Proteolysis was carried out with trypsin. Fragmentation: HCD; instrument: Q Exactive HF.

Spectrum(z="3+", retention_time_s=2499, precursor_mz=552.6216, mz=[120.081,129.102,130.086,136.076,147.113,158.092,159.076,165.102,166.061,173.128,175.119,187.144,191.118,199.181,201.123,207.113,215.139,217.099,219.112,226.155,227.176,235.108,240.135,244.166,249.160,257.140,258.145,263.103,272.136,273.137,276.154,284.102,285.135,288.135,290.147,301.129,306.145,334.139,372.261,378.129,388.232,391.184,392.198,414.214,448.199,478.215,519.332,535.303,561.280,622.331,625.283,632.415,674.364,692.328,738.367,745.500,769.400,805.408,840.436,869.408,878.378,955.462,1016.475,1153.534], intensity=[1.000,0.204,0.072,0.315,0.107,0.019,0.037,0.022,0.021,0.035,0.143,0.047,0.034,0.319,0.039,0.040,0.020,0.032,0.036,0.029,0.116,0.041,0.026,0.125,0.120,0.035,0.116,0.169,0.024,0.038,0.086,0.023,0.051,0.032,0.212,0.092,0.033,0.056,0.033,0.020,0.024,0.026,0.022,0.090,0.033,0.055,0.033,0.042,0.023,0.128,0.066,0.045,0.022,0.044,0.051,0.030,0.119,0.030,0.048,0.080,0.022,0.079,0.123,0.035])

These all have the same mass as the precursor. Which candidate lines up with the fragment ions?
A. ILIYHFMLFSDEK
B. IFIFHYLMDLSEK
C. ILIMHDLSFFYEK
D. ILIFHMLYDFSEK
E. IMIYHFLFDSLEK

Option A: ILIYHFMLFSDEK.

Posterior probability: 0.99
What each peak is:
F immonium: 120.081
a2: 199.181
Y immonium: 136.076
y1-18: 129.102
y8: 1016.475
b2: 227.176
y2-18: 258.145
y1: 147.113
internal YH: 301.129
internal IYH: 414.214
y2: 276.154
y7: 869.408
y1-17: 130.086
y5: 625.283
y4: 478.215
y6: 738.367
internal HF: 285.135
internal FS: 235.108
internal FS-28: 207.113
internal YH-28: 273.137
y9: 1153.534
internal HF-28: 257.140
internal YHF: 448.199
internal FS-18: 217.099
y3: 391.184
internal IYHF: 561.280
internal FML: 392.198
Apparently also in the isolation window: IYGSFDDLLLFKPK (3+, m/z 552.64): y2 244.166, y3 372.261, y4 519.332, y5 632.415, y6 745.500